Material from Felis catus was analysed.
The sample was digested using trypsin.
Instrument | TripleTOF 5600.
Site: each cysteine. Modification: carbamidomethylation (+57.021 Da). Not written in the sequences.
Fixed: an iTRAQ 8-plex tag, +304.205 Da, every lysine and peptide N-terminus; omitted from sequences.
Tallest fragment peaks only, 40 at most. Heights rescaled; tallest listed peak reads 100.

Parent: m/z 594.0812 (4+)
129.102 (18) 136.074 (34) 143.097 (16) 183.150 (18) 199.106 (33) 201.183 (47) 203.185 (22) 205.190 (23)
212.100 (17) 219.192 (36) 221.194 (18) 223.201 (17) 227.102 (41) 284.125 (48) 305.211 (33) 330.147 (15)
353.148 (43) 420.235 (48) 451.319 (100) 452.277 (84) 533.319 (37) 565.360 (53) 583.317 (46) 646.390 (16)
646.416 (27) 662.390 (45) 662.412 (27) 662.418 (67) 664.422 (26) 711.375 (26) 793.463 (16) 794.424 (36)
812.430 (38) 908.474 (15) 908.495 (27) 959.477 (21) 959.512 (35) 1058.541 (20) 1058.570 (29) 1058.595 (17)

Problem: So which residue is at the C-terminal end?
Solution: K = lysine.

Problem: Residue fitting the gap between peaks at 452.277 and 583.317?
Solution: The gap comes to 131.040. The residue that fits is methionine (M), residue mass 131.040.

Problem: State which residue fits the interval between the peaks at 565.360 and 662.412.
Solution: The gap comes to 97.052. The residue that fits is proline (P), residue mass 97.053.

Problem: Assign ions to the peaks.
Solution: 451.319 is y(1), 565.360 is y(2), 662.412 is y(3), 452.277 is b(1), 583.317 is b(2), 711.375 is b(3), 812.430 is b(4), 959.512 is b(5), 1058.570 is b(6), 794.424 is b(4)-18, 284.125 is internal-PEG, 305.211 is tag ion

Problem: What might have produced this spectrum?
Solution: FMQTFVLAPEGSVPNK - very strong, 99%